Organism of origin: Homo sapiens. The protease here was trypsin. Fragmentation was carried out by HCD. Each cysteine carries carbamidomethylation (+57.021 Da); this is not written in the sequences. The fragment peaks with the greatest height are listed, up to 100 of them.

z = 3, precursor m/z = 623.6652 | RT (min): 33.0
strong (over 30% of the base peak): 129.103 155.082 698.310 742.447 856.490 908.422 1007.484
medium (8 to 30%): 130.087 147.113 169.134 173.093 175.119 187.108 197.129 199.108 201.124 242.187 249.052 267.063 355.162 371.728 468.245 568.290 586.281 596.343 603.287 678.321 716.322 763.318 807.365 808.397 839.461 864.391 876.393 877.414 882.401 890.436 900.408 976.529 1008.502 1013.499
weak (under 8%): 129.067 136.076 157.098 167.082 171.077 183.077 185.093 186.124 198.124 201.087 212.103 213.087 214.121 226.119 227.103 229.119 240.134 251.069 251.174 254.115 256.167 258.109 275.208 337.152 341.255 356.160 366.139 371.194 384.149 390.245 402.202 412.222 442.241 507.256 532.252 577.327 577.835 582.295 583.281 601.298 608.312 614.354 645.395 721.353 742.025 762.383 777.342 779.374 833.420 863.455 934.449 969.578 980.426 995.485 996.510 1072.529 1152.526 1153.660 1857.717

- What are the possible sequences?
  1. EANSKADPSLNPEQLKK: near certain, 99%

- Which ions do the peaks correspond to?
  147.113	y1
275.208	y2
645.395	y5
742.447	y6
371.728	y6²⁺
856.490	y7
969.578	y8
1153.660	y10
201.087	b2
601.298	b6
716.322	b7
900.408	b9
1013.499	b10
129.103	y1-H2O
130.087	y1-NH3
839.461	y7-NH3
183.077	b2-H2O
384.149	b4-H2O
583.281	b6-H2O
698.310	b7-H2O
882.401	b9-H2O
995.485	b10-H2O
173.093	a2
337.152	internal PEQ-H2O
355.162	internal PEQ
371.194	internal EQL
402.202	internal SKAD
412.222	internal KADP
468.245	internal PEQL
596.343	internal PEQLK

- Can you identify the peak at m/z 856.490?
  It is y7 at m/z 856.490: the last 7 residues (NPEQLKK), charge 1+.

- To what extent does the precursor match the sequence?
  The error is +5.2 ppm relative to the theoretical m/z of 623.6619.

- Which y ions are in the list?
  y1, y2, y5, y6, y7, y8 and y10.

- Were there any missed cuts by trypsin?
  The sequence shows 2: after K5 and K16.